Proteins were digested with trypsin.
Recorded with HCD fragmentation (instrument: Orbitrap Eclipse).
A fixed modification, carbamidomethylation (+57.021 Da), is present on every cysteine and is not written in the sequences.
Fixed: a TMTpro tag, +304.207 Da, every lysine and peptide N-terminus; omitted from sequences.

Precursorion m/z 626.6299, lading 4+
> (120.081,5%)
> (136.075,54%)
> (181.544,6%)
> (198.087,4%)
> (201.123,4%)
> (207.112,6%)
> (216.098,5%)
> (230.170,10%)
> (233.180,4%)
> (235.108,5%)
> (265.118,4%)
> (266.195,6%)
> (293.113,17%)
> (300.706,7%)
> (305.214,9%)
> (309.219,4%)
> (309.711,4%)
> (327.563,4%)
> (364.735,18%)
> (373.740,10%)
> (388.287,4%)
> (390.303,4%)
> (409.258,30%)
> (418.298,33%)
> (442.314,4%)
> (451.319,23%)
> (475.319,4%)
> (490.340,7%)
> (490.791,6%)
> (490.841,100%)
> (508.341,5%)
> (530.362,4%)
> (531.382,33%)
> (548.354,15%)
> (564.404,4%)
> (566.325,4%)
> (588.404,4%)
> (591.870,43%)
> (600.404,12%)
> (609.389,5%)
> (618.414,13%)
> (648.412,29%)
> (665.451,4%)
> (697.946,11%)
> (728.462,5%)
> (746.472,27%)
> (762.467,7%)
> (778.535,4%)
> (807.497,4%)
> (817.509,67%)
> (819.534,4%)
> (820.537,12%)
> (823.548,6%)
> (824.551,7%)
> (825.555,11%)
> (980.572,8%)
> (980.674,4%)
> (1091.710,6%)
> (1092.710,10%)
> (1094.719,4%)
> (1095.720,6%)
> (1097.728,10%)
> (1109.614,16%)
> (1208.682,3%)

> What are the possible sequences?
LISQAYEVLSDPKK (0.99)

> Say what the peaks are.
imm. Y 136.075, internal-SQ-H2O 198.087, internal-IS 201.123, internal-AY-CO 207.112, internal-SQ 216.098, internal-AY 235.108, internal-YE-CO 265.118, internal-YE 293.113, intact tag 305.214, y(3)^3 327.563, a(1) 390.303, b(1) 418.298, y(2)^2 442.314, y(1) 451.319, y(3)^2 490.841, internal-PK 530.362, b(2) 531.382, y(4)^2 548.354, y(5)^2 591.870, b(3)-H2O 600.404, b(3) 618.414, y(6)^2 648.412, y(7)^2 697.946, b(4)-H2O 728.462, b(4) 746.472, y(8)^2 762.467, b(5) 817.509, b(6) 980.572, y(3) 980.674, b(7) 1109.614, b(8) 1208.682

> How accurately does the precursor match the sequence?
Using the theoretical m/z of 626.6293, one obtains an error of +1.0 ppm.

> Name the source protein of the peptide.
DnaJ homolog subfamily A member 4 (Dnaja4, Q9JMC3), residues 47 to 60.

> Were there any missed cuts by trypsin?
The number of missed sites is 1: after K13.

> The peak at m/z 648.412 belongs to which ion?
The peak at m/z 648.412 is assigned to y(6)^2, which represents the last 6 residues (LSDPKK), charge 2+.